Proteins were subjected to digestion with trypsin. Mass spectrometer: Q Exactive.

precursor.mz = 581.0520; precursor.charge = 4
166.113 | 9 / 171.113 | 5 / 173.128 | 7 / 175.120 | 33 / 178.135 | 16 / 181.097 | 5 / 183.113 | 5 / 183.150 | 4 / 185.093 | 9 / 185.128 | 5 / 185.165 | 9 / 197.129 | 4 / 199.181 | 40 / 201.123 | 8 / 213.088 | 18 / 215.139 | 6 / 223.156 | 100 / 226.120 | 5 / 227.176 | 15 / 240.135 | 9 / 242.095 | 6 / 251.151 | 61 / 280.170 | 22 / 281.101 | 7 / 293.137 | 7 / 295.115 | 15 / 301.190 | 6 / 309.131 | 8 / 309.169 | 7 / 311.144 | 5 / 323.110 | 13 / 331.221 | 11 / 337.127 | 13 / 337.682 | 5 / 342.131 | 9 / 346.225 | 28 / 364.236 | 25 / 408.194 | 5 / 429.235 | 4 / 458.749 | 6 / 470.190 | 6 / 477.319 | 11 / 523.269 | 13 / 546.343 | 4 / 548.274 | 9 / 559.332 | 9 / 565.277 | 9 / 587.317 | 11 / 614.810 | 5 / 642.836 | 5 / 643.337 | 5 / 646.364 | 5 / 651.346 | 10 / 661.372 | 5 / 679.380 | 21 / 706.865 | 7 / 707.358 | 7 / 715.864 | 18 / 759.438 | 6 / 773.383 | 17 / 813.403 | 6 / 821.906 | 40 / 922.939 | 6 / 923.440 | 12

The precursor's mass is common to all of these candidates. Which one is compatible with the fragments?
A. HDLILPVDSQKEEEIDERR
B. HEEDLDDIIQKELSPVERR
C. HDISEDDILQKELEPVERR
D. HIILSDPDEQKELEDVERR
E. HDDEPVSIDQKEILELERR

HIILSDPDEQKELEDVERR, option D. Matched b and y ions stand at 4 for A, 5 for B, 5 for C, 19 for D and 3 for E.

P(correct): 99%
Peak annotations: y2^2 = 166.113, internal LS-CO = 173.128, y1 = 175.120, internal LS-H2O = 183.113, internal DP-CO = 185.093, internal II-CO = 199.181, internal LS = 201.123, internal DP = 213.088, a2 = 223.156, internal II = 227.176, b2 = 251.151, y4^2 = 280.170, y2 = 331.221, y5^2 = 337.682, internal PDE = 342.131, b3-H2O = 346.225, b3 = 364.236, internal ILSD = 429.235, y7^2 = 458.749, internal PDEQ = 470.190, b4 = 477.319, y8^2 = 523.269, b5-H2O = 546.343, y13^3 = 548.274, y4 = 559.332, y9^2 = 587.317, y10-NH3^2 = 642.836, y10-NH3^2 13C = 643.337, y10^2 = 651.346, b6-H2O = 661.372, b6 = 679.380, y11-H2O^2 = 706.865, y11-NH3^2 = 707.358, y11^2 = 715.864, y12^2 = 773.383, y13-NH3^2 = 813.403, y13^2 = 821.906, y15^2 = 922.939, y15^2 13C = 923.440